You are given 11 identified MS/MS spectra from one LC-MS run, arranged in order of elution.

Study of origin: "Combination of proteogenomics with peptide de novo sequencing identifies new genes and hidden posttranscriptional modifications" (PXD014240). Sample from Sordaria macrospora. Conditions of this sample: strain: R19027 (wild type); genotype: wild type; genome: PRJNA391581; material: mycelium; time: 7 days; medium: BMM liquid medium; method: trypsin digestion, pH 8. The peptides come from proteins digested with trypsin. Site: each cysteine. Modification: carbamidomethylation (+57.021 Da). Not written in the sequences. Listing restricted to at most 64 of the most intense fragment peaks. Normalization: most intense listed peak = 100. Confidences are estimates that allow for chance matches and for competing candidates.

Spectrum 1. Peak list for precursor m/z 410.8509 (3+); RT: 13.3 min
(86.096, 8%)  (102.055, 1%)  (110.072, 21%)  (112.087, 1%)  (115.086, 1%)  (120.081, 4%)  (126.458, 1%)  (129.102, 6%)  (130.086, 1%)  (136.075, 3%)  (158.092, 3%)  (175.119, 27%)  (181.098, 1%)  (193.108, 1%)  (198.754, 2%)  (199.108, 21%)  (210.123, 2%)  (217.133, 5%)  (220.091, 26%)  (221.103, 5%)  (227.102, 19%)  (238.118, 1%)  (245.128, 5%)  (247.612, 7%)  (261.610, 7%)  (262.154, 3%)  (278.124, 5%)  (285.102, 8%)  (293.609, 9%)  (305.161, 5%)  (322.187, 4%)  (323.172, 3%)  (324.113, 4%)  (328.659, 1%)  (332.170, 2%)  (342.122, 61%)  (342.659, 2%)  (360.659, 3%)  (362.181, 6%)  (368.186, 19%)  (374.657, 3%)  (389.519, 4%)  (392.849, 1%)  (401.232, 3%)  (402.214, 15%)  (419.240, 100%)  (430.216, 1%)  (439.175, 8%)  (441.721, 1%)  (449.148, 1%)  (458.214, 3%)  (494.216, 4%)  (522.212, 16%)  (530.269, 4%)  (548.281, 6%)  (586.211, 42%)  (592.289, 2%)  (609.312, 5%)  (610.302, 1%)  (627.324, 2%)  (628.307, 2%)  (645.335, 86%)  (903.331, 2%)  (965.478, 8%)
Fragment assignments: 102.06 imm(E) | 110.07 imm(H) | 112.09 imm(R-NH3) | 120.08 imm(F) | 158.09 y1-NH3 | 175.12 y1 | 199.11 internal PE-CO | 210.12 y3++ | 217.13 internal PF-CO | 220.09 b4++ | 221.10 b2-CH4SO | 227.10 internal PE | 245.13 internal PF | 278.12 b3-CH4SO | 285.10 b2 | 293.61 b5++ | 305.16 y2-NH3 | 322.19 y2 | 323.17 y5++ | 324.11 b3-H2O | 342.12 b3 | 389.52 precursor-CH4SO+++ | 401.23 y3-H2O | 402.21 y3-NH3 | 419.24 y3 | 439.18 b4 | 522.21 b5-CH4SO | 530.27 y4-H2O | 548.28 y4 | 586.21 b5 | 627.32 y5-H2O | 628.31 y5-NH3 | 645.34 y5
Best hit: HM[Oxidation]GPM[Oxidation]PEPFR
Certainty: 99%
Runners-up: none found
Chemical formula: C53H79N15O15S2 | Theoretical neutral mass: 1229.5321 Da | Species: Sordaria macrospora | Stretches of unproven order: H1-M2

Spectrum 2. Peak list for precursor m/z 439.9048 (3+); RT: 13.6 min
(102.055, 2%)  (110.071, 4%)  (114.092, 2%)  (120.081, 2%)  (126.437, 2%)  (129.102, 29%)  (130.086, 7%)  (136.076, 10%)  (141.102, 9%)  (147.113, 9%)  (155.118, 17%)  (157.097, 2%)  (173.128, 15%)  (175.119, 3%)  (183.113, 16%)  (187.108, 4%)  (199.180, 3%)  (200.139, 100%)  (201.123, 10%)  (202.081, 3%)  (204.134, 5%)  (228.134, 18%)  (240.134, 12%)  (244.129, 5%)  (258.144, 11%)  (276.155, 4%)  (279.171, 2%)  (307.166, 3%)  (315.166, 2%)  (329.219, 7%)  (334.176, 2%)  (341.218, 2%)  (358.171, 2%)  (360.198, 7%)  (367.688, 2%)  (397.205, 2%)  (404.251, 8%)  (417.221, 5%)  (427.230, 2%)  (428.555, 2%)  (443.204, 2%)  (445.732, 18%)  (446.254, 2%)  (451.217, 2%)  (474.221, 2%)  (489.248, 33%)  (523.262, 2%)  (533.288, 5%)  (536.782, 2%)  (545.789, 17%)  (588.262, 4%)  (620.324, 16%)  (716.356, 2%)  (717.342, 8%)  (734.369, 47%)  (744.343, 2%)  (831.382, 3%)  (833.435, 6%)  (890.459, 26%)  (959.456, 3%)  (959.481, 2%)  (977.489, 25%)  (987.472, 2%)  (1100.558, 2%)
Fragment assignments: 129.10 y1-H2O | 130.09 y1-NH3 | 147.11 y1 | 173.13 a2 | 183.11 b2-H2O | 200.14 y2-H2O | 201.12 b2 | 240.13 b3-H2O | 258.14 b3 | 315.17 b4 | 1100.56 b12
Best hit: TVGGALDTTGQVAK
Certainty: 90%
Runners-up: none found
Chemical formula: C55H96N16O21 | Theoretical neutral mass: 1316.6936 Da | Species: Sordaria macrospora | Stretches of unproven order: T1-V2, A5-V12

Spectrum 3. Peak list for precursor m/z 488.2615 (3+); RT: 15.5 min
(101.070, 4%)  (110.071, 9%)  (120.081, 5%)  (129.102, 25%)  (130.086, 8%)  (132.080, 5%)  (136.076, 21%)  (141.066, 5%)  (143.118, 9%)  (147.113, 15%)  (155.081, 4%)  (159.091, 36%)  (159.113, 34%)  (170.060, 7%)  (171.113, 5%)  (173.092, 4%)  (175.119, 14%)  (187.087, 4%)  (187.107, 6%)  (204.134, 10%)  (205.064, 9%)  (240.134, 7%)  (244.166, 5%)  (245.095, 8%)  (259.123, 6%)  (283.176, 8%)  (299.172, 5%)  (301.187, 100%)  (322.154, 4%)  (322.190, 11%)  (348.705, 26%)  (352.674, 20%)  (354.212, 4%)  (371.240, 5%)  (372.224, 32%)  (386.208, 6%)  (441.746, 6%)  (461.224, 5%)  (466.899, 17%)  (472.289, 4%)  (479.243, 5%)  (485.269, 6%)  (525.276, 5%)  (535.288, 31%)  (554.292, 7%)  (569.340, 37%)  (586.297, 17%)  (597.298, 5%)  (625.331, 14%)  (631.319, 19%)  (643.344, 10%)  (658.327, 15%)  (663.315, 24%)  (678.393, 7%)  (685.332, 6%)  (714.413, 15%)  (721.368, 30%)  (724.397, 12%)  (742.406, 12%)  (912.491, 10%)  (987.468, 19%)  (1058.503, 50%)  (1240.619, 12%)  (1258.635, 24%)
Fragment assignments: 129.10 y1-H2O | 130.09 y1-NH3 | 136.08 imm(Y) | 143.12 internal AV-CO | 147.11 y1 | 155.08 internal PG | 159.09 imm(W) | 171.11 internal AV | 187.11 y2-NH3 | 204.13 y2 | 240.13 b2-H2O | 283.18 y3-H2O | 301.19 y3 | 352.67 y6-NH3++ | 354.21 y4-H2O | 372.22 y4 | 535.29 y5 | 554.29 b5-H2O | 625.33 b6-H2O | 643.34 b6 | 714.41 a7 | 721.37 y6 | 724.40 b7-H2O | 742.41 b7
Best hit: EKKGEAVWYAPGK
Certainty: 90%
Runners-up: none found
Chemical formula: C68H103N17O19 | Theoretical neutral mass: 1461.7616 Da | Stretches of unproven order: E1-A6

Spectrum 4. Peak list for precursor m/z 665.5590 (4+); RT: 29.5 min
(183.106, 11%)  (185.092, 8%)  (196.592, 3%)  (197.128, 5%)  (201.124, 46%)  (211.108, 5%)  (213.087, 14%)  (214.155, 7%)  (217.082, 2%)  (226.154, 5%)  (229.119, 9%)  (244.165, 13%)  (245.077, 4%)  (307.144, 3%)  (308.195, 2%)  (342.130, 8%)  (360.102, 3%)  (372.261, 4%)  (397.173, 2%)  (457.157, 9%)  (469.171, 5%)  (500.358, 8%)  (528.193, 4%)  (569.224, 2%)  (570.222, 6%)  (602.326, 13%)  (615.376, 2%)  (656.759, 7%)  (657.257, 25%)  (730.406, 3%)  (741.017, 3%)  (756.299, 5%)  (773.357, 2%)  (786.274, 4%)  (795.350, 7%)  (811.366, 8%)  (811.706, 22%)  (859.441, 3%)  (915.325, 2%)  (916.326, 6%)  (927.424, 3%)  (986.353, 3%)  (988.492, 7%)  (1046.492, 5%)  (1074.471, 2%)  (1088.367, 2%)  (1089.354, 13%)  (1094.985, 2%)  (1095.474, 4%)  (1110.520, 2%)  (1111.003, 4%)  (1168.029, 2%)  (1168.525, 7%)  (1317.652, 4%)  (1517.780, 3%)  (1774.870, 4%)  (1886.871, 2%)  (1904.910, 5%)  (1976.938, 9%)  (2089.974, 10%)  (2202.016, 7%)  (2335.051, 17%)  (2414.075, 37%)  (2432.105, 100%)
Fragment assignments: 201.12 a2 | 211.11 b2-H2O | 226.15 y2-H2O | 229.12 b2 | 244.17 y2 | 308.20 y5++ | 342.13 internal PDE | 360.10 internal DED | 372.26 y3 | 457.16 internal PDED | 500.36 y4 | 528.19 internal PDEDA | 615.38 y5 | 730.41 y6 | 756.30 b7 | 859.44 y7 | 988.49 y8 | 1317.65 y11 | 1774.87 y15 | 1886.87 y16-NH3 | 2089.97 y18 | 2202.02 y19-NH3 | 2414.08 y21-NH3
Best hit: EVPDEDAEEEAKEVTEEDDKKPK
Certainty: 99%
Runners-up: none found
Chemical formula: C110H175N27O49 | Theoretical neutral mass: 2658.2032 Da | Species: Sordaria macrospora | Stretches of unproven order: E1-V2, P3-E5, D6-A7, E9-K12, E13-T15, P22-K23

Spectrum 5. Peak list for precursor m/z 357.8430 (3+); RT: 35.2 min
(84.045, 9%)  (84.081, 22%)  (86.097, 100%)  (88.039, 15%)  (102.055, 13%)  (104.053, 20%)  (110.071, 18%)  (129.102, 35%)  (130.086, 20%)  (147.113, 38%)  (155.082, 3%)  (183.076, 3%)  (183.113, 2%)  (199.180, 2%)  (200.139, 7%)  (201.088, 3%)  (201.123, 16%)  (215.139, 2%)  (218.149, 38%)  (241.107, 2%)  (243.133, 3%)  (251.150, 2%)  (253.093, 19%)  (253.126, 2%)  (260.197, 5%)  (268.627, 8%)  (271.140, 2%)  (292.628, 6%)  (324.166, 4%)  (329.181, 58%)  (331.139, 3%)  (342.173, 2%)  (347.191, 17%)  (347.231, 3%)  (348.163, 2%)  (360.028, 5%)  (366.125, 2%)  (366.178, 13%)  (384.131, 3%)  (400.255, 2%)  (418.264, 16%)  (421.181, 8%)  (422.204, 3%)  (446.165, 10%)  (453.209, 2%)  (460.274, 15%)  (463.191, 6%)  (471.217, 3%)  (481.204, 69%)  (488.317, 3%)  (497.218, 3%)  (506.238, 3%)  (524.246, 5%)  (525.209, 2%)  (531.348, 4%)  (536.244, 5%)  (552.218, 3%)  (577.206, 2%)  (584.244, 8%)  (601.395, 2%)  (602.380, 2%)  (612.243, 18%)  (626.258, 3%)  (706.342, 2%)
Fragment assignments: 84.05 imm(E-H2O) | 84.08 imm(K-NH3) | 86.10 imm(L/I) | 88.04 a1 | 102.06 imm(E) | 104.05 imm(M) | 110.07 imm(H) | 129.10 y1-H2O | 130.09 y1-NH3 | 147.11 y1 | 183.08 internal EA-H2O | 200.14 y2-H2O | 201.09 internal EA | 201.12 a2 | 215.14 internal LE-CO | 218.15 y2 | 241.11 b4++ | 243.13 internal LE | 251.15 internal LH | 253.09 internal HD | 329.18 y3-H2O | 347.19 y3 | 348.16 b3-H2O | 366.18 b3 | 384.13 internal HDM | 422.20 y7++ | 453.21 a4 | 460.27 y4 | 463.19 b4-H2O | 481.20 b4 | 497.22 internal LHDM | 612.24 b5 | 706.34 y6
Best hit: DLHDMLEAK
Certainty: 99%
Runners-up: none found
Chemical formula: C45H74N12O16S | Theoretical neutral mass: 1070.5066 Da | Species: Sordaria macrospora | Stretches of unproven order: D1-L2

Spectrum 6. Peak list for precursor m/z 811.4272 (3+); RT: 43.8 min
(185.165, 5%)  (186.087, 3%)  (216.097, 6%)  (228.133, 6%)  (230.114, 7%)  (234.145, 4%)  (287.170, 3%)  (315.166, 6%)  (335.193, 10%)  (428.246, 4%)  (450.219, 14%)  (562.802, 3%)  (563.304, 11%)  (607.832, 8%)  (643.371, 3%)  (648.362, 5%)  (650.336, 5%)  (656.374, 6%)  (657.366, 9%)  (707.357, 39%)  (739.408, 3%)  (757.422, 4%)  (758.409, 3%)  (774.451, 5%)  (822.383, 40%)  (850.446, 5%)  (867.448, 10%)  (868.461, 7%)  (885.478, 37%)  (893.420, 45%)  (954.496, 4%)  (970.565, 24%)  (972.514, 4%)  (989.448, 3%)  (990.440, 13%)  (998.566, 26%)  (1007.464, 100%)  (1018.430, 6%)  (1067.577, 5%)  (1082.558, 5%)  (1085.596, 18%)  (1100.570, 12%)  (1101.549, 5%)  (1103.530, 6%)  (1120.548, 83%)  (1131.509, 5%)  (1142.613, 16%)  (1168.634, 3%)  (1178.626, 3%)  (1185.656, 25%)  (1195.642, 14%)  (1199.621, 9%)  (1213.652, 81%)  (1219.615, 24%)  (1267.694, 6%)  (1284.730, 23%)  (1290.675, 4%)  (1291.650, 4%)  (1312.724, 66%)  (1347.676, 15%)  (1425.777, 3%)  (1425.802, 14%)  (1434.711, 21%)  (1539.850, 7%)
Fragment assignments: 186.09 internal NA | 216.10 internal SGA | 228.13 internal IN | 230.11 internal TQ | 234.15 y2 | 315.17 internal SGAV | 335.19 y3 | 450.22 y4 | 562.80 b10-H2O++ | 563.30 y5 | 650.34 y6 | 656.37 b5 | 707.36 y7 | 739.41 b6-H2O | 757.42 b6 | 822.38 y8 | 868.46 b7-NH3 | 885.48 b7 | 893.42 y9 | 970.57 a8 | 989.45 y10-H2O | 990.44 y10-NH3 | 998.57 b8 | 1007.46 y10 | 1067.58 b9-H2O | 1085.60 b9 | 1103.53 y11-NH3 | 1120.55 y11 | 1142.61 b10 | 1185.66 a11 | 1195.64 b11-H2O | 1213.65 b11 | 1219.62 y12 | 1284.73 a12 | 1312.72 b12 | 1347.68 y14 | 1425.80 b13 | 1434.71 y15 | 1539.85 b14
Best hit: KREELTQISGAVINADGSIDTSK
Certainty: 99%
Runners-up: none found
Chemical formula: C101H174N30O39 | Theoretical neutral mass: 2431.2554 Da | Species: Sordaria macrospora | Stretches of unproven order: K1-L5, S22-K23

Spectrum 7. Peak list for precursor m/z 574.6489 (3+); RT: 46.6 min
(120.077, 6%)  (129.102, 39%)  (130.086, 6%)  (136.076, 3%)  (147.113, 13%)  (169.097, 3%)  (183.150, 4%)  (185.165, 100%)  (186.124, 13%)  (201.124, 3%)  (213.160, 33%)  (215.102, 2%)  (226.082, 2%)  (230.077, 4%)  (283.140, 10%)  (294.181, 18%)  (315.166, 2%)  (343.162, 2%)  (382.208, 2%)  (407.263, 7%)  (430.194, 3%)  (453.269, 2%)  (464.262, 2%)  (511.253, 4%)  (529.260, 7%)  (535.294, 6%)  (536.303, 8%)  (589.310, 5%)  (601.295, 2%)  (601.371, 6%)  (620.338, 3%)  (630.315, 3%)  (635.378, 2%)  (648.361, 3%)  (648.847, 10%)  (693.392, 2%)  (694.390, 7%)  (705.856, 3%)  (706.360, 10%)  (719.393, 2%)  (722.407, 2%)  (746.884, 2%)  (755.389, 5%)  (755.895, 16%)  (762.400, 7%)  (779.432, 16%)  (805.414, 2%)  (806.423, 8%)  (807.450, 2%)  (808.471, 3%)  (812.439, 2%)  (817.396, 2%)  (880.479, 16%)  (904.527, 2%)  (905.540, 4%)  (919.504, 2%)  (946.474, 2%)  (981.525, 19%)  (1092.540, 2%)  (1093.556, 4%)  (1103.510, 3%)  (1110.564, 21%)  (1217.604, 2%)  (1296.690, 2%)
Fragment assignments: 129.10 y1-H2O | 130.09 y1-NH3 | 147.11 y1 | 185.17 a2 | 186.12 internal GK | 213.16 b2 | 215.10 internal VD | 294.18 y2 | 315.17 internal GKE | 407.26 y3 | 430.19 internal DGKE | 536.30 y4 | 635.38 y5 | 705.86 y13++ | 706.36 b14-NH3++ | 722.41 y6 | 746.88 y14-NH3++ | 755.39 y14++ | 762.40 y7-NH3 | 779.43 y7 | 880.48 y8 | 981.53 y9 | 1092.54 y10-H2O | 1093.56 y10-NH3 | 1110.56 y10
Best hit: VIVDGKETTGSVELFK
Certainty: 99%
Runners-up: none found
Chemical formula: C77H128N18O26 | Theoretical neutral mass: 1720.9247 Da | Species: Sordaria macrospora | Stretches of unproven order: V1-I2, D4-K6

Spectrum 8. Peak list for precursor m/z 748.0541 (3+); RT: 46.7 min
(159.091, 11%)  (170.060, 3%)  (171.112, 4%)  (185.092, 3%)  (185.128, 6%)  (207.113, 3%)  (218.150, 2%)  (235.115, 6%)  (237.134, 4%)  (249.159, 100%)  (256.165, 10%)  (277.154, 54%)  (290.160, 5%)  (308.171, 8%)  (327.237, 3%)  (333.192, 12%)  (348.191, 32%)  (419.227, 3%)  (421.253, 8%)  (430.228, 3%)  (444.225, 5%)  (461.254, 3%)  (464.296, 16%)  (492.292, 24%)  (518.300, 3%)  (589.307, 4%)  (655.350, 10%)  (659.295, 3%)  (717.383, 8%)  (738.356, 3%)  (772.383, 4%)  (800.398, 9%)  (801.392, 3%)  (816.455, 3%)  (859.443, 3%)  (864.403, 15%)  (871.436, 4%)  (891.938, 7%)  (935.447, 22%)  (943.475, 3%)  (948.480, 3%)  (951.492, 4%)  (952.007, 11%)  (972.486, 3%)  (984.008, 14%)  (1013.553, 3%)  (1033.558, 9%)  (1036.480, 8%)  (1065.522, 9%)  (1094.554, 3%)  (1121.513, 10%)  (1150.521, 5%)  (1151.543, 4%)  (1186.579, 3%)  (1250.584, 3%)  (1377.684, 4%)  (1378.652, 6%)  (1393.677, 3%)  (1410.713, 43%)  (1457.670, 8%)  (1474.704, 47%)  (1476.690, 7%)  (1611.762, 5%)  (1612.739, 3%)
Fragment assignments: 159.09 imm(W) | 171.11 internal AV | 185.13 internal AI | 237.13 internal VH | 249.16 a2 | 256.17 internal AIA | 277.15 b2 | 308.17 internal AVH | 333.19 y2 | 348.19 b3 | 419.23 internal YAIA | 421.25 internal IAVH | 444.23 y3-NH3 | 461.25 y3 | 589.31 y4 | 800.40 y6-CH4SO | 864.40 y6 | 871.44 y7-CH4SO | 935.45 y7 | 972.49 y8-CH4SO | 1036.48 y8 | 1150.52 y9 | 1410.71 y13-CH4SO | 1457.67 y13-NH3 | 1474.70 y13 | 1611.76 y14
Best hit: IYAIAVHPGAVNTAM[Oxidation]QQQWK
Certainty: 99%
Runners-up: none found
Chemical formula: C101H156N28O28S | Theoretical neutral mass: 2241.1365 Da | Species: Sordaria macrospora | Stretches of unproven order: I1-Y2, I4-V6, P8-V11, M15-Q16, W19-K20

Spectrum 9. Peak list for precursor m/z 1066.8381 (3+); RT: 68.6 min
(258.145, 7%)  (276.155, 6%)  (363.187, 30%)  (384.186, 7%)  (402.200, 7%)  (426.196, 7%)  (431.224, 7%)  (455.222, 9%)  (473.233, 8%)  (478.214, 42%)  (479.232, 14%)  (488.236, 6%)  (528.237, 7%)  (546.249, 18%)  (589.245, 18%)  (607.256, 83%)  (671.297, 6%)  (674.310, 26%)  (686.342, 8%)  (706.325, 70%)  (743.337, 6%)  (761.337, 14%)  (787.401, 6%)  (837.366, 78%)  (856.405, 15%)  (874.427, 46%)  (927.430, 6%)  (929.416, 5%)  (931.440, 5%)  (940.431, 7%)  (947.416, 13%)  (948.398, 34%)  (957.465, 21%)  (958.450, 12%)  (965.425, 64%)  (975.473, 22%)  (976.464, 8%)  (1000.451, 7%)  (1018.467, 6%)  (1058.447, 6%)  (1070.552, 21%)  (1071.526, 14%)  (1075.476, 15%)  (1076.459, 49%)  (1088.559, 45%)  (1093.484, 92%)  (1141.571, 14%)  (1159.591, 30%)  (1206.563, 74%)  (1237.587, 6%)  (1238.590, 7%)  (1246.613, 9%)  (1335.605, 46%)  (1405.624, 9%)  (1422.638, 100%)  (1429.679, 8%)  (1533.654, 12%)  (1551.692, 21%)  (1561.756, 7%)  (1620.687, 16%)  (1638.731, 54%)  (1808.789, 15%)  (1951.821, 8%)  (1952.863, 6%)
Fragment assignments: 258.15 y2-H2O | 276.16 y2 | 363.19 y3 | 431.22 b4 | 478.21 y4 | 479.23 b9-H2O++ | 488.24 b9++ | 528.24 b5-H2O | 546.25 b5 | 589.25 y5-H2O | 607.26 y5 | 674.31 b6 | 706.33 y6 | 743.34 b7-H2O | 761.34 b7 | 837.37 y7 | 856.41 b8-H2O | 874.43 b8 | 947.42 y8-H2O | 948.40 y8-NH3 | 957.47 b9-H2O | 958.45 b9-NH3 | 965.43 y8 | 975.47 b9 | 1070.55 b10-H2O | 1071.53 b10-NH3 | 1075.48 y9-H2O | 1076.46 y9-NH3 | 1088.56 b10 | 1093.48 y9 | 1141.57 b11-H2O | 1159.59 b11 | 1206.56 y10 | 1238.59 b24-NH3++ | 1246.61 b12 | 1335.61 y11 | 1405.62 y12-NH3 | 1422.64 y12 | 1429.68 b15-H2O | 1533.65 y13-H2O | 1551.69 y13 | 1620.69 y14-H2O | 1638.73 y14 | 1952.86 y18
Best hit: STNKDQSITIASGSGLSESEIQQMVEDSEK
Certainty: 99%
Runners-up: none found
Chemical formula: C129H216N36O56S | Theoretical neutral mass: 3197.4882 Da | Species: Sordaria macrospora | Stretches of unproven order: S1-K4, G13-L16, E29-K30

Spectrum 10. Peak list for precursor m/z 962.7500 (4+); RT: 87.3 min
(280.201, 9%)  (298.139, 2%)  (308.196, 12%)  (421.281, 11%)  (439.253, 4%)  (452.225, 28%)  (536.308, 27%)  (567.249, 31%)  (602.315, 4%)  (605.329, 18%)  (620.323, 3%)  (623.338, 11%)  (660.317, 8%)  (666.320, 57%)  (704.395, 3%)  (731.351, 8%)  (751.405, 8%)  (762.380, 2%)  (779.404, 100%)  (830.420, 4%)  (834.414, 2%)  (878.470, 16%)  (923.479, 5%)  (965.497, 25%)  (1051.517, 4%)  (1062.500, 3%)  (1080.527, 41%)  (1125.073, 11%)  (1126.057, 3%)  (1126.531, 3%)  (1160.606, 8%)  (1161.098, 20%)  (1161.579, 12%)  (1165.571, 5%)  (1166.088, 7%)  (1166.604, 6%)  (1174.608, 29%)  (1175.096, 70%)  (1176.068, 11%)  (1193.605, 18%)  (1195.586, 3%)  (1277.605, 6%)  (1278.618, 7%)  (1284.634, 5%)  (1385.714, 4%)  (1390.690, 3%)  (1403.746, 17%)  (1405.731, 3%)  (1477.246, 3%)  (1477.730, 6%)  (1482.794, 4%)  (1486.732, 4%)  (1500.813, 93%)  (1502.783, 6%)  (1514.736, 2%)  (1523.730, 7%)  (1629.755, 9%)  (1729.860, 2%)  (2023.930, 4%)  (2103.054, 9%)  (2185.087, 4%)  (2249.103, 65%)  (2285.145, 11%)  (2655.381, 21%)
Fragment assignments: 308.20 internal PPL | 421.28 internal PPLL | 439.25 b4-H2O | 452.23 y3 | 536.31 internal PPLLD | 567.25 y4 | 602.32 b5-H2O | 620.32 b5 | 623.34 internal PPLLDS | 666.32 y5 | 762.38 y6-NH3 | 779.40 y6 | 834.41 b7 | 878.47 y7 | 923.48 b24+++ | 965.50 y8 | 1062.50 y9-H2O | 1080.53 y9 | 1125.07 b19++ | 1165.57 b20-H2O++ | 1166.09 b20-NH3++ | 1174.61 b20++ | 1193.61 y10 | 1277.61 b11 | 1278.62 b11 M+1 | 1390.69 b12 | 1403.75 y12 | 1477.25 b26-NH3++ | 1482.79 y13-H2O | 1500.81 y13 | 1729.86 y15-NH3 | 2249.10 b19 | 2655.38 b23
Best hit: LIETYVDKAEDLQAVREQM[Oxidation]VPPLLDSVLVDYNR
Certainty: 90%
Runners-up: none found
Chemical formula: C170H275N43O56S | Theoretical neutral mass: 3846.9714 Da | Species: Sordaria macrospora | Stretches of unproven order: L1-Y5, V6-D7, K8-D11, Q13-M19, P22-L23, Y31-R33

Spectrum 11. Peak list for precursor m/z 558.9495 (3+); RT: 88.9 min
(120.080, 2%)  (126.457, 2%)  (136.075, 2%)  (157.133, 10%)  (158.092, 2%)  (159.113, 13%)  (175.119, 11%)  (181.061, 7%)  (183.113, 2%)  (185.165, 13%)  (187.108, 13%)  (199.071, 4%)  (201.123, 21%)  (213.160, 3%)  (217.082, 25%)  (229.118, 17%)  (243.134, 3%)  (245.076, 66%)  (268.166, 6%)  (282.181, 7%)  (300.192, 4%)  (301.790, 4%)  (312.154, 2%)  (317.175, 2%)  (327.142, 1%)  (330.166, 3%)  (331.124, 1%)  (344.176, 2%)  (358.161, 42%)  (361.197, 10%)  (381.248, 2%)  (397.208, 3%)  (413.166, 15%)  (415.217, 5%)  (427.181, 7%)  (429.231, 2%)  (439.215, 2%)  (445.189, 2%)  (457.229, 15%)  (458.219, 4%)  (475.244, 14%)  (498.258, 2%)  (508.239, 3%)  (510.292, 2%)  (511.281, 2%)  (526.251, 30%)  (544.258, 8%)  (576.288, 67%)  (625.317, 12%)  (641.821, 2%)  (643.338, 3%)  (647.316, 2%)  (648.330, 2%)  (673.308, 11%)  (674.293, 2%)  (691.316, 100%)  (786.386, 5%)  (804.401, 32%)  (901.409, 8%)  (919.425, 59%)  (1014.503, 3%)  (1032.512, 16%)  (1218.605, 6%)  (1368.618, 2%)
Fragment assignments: 158.09 y1-NH3 | 159.11 internal VS-CO | 175.12 y1 | 185.17 internal LV-CO | 187.11 internal VS | 201.12 internal LD-CO | 213.16 internal LV | 217.08 a2 | 229.12 internal LD | 243.13 internal EL | 245.08 b2 | 282.18 internal LVS-H2O | 300.19 internal LVS | 330.17 a3 | 331.12 internal DTN | 344.18 y2-NH3 | 358.16 b3 | 361.20 y2 | 415.22 internal SVLD | 429.23 a4 | 439.22 b4-H2O | 457.23 b4 | 458.22 y3-NH3 | 475.24 y3 | 508.24 y8-NH3++ | 526.25 b5-H2O | 544.26 b5 | 576.29 y4 | 625.32 b6-H2O | 673.31 y5-H2O | 674.29 y5-NH3 | 691.32 y5 | 786.39 y6-H2O | 804.40 y6 | 901.41 y7-H2O | 919.43 y7 | 1014.50 y8-H2O | 1032.51 y8 | 1218.61 y10
Best hit: DELVSVLDIDTNWR
Certainty: 99%
Runners-up: none found
Chemical formula: C73H115N19O26 | Theoretical neutral mass: 1673.8261 Da | Species: Sordaria macrospora | Stretches of unproven order: D1-E2